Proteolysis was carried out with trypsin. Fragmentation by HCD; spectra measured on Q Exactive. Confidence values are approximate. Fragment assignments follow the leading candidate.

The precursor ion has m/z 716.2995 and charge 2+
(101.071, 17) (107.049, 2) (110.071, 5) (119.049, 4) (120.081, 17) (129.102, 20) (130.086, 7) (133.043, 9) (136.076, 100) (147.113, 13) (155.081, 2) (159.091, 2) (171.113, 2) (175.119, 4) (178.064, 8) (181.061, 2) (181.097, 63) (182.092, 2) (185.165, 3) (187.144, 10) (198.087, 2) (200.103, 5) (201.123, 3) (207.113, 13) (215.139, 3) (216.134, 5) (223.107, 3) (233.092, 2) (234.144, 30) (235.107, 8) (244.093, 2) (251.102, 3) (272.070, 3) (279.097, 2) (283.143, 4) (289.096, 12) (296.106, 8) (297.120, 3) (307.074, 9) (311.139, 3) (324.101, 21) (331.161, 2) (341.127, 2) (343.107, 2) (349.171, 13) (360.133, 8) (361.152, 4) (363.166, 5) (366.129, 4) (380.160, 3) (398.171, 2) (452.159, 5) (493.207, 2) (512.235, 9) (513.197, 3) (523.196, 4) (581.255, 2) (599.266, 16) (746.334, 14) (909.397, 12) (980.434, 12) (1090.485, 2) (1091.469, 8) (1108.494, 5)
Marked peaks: 147.11 y1+ +K, 234.14 y2+ +S, 349.17 y3+ +D, 512.24 y4+ +Y, 599.27 y5+ +S, 746.33 y6+ +F, 909.40 y7+ +Y, 980.43 y8+ +A, 1108.49 y9+ +Q, 324.10 b2+ +YC[Carbamidomethyl], 452.16 b3+ +Q, 523.20 b4+ +A, 129.10 y1-H2O+, 130.09 y1-NH3+, 216.13 y2-H2O+, 331.16 y3-H2O+, 581.26 y5-H2O+, 1090.49 y9-H2O+, 1091.47 y9-NH3+, 296.11 a2+, 200.10 int. QA, 207.11 int. AY-CO, 223.11 int. SY-CO, 233.09 int. SY-H2O, 235.11 int. AY, 251.10 int. SY, 279.10 int. YD, 283.14 int. YF-CO, 289.10 int. C[Carbamidomethyl]Q, 311.14 int. YF, 360.13 int. C[Carbamidomethyl]QA, 363.17 int. QAY, 366.13 int. SYD, 380.16 int. YFS-H2O, 398.17 int. YFS, 513.20 int. FSYD, 101.07 imm(Q), 120.08 imm(F), 133.04 imm(C(cam)), 136.08 imm(Y)
Candidate: YC[Carbamidomethyl]QAYFSYDSK [0.99]
Modified residues: carbamidomethylation on C2
Molecular formula: C65H86N14O21S
Theoretical neutral mass: 1430.5813 Da
Explained intensity: 75%
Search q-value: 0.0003
Observed mass: 1430.584 Da
Residues whose order the peaks leave open: Y1-C2